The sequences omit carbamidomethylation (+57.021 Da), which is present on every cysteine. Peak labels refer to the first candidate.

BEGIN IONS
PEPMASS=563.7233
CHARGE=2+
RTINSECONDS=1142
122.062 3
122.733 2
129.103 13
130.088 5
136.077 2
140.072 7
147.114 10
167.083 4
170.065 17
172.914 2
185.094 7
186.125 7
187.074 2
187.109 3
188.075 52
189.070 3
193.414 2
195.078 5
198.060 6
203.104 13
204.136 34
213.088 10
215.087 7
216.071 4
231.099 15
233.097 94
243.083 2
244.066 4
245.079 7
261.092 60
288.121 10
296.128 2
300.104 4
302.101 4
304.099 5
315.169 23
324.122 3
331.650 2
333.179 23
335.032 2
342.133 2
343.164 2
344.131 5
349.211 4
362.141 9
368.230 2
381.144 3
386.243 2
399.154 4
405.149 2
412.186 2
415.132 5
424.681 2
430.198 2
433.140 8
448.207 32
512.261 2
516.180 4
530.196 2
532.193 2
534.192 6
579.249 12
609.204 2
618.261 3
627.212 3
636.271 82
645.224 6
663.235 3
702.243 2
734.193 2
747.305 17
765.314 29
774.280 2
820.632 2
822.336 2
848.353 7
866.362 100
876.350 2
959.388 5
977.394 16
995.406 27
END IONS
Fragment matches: 129.103 = y1-18, 130.088 = y1-17, 147.114 = y1, 186.125 = y2-18, 187.074 = EG internal, 187.109 = y2-17, 189.070 = GM internal, 203.104 = ET-28 internal, 204.136 = y2, 213.088 = ET-18 internal, 231.099 = ET internal, 233.097 = a2, 243.083 = b2-18, 245.079 = DE internal, 261.092 = b2, 288.121 = TEG internal, 302.101 = DEG internal, 304.099 = GMD internal, 315.169 = y3-18, 333.179 = y3, 344.131 = b3-18, 362.141 = b3, 424.681 = y8-18(2+), 430.198 = y4-18, 433.140 = EGMD internal, 448.207 = y4, 530.196 = b5-18, 579.249 = y5, 618.261 = y6-18, 636.271 = y6, 747.305 = y7-18, 765.314 = y7, 848.353 = y8-18, 866.362 = y8, 977.394 = y9-18, 995.406 = y9
Putative peptide: METEGMDEGK
Confidence: firm
Chemical formula: C43H71N11O20S2 | Calculated mass: 1125.4318 Da | Mass error: +0.2 ppm | Intensity explained: 77% | Bond coverage: 9 of 9 | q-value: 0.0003 | Cleavage: one end was not made by the enzyme | Stretches of unproven order: none

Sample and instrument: Proteolytic enzyme: trypsin. For these measurements the instrument was Orbitrap Exploris 480 and fragmentation was done by HCD.